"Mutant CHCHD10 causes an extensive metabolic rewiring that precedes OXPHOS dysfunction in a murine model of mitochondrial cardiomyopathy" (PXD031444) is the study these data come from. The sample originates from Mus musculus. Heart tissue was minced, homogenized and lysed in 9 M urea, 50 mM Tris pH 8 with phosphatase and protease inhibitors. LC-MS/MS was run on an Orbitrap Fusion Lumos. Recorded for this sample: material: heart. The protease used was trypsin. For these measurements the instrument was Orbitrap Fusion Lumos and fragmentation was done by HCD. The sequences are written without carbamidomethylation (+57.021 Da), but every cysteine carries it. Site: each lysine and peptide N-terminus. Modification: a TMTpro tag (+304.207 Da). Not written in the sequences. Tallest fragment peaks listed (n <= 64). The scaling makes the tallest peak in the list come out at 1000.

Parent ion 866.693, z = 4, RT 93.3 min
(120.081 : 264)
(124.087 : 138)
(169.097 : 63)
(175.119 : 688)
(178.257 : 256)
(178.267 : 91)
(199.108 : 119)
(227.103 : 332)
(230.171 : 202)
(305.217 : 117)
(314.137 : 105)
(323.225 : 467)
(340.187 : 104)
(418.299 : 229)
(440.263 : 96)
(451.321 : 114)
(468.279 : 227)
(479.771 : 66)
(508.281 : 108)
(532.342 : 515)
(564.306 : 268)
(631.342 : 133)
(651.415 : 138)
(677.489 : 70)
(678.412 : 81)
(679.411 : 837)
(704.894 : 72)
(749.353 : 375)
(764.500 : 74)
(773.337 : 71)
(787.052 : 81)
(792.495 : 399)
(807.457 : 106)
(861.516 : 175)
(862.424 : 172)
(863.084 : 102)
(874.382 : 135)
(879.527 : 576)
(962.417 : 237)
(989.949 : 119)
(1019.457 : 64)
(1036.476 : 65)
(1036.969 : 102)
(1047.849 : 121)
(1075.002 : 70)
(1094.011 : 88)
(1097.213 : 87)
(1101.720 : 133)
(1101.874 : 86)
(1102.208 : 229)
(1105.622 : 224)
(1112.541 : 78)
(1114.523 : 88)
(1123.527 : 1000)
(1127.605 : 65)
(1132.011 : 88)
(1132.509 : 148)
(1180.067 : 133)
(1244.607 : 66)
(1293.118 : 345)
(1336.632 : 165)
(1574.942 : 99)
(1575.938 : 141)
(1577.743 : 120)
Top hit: LNFLSPELPAVAEFSTNETMGHSADRLAAA
Match confidence: probable
Could also be: nothing close
PTMs: only the fixed ones | Calculated monoisotopic mass: 3462.7414 Da | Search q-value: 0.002 | Protein: Trifunctional enzyme subunit beta, mitochondrial (Hadhb, Q99JY0) | Residues: 205-234 | Protein's organism: Mus musculus | Termini: one end was not made by the enzyme | Order not shown by the fragments: P6-E7, A10-V11, A12-A30
Peaks accounted for:
120.08 → imm(F)
169.10 → int PA
199.11 → int PE-CO
227.10 → int PE
305.22 → whole tag
314.14 → int SPE
340.19 → int PEL
418.30 → b1
508.28 → int PELPA
532.34 → b2
651.42 → a3
679.41 → b3
749.35 → y22(3+)
764.50 → a4
787.05 → y23(3+)
792.50 → b4
861.52 → b5-H2O
862.42 → y25(3+)
879.53 → b5
989.95 → y19(2+)
1075.00 → y21(2+)
1105.62 → b7
1114.52 → y22-H2O(2+)
1123.53 → y22(2+)
1180.07 → y23(2+)
1293.12 → y25(2+)
1336.63 → y26(2+)